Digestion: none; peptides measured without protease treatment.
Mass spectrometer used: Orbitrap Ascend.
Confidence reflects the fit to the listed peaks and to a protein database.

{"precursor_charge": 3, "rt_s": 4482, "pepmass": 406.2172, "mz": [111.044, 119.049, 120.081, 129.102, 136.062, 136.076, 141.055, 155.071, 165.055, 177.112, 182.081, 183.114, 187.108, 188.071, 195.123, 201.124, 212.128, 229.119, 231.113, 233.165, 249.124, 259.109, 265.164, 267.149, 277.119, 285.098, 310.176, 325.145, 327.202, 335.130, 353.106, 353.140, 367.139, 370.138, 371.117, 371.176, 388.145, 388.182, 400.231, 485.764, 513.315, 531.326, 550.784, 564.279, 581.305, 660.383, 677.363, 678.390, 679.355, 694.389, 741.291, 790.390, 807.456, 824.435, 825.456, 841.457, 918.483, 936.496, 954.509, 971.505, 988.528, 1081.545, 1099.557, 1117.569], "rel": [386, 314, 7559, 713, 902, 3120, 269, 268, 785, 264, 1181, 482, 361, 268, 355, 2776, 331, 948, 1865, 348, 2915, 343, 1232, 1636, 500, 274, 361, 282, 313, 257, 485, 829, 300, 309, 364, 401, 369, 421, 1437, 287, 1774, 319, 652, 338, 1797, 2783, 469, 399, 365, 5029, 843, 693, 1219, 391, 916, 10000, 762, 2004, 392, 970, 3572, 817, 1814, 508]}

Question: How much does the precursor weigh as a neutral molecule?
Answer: Neutral mass: 1215.630 Da; formula: (m/z − 1.00728) × 3.

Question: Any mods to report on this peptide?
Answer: No, none to report.

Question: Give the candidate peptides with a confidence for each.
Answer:
1) VEFFIRDKY	99%

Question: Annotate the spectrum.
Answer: Imm-F 120.081, Imm-Y 136.076, y1 182.081, a2 201.124, b2 229.119, internal-EF-CO 249.124, internal-EF-H2O 259.109, internal-EF 277.119, y2 310.176, internal-RDK 400.231, y7-H2O 2+ 485.764, internal-IRDK 513.315, y4-NH3 564.279, y4 581.305, y5-NH3 677.363, y5 694.389, y6-NH3 824.435, y6 841.457, y7-NH3 971.505, y7 988.528, y8-H2O 1099.557, y8 1117.569

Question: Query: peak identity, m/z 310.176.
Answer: It is y2 at m/z 310.176: the last 2 residues (KY), charge 1+.

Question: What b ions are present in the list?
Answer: b2.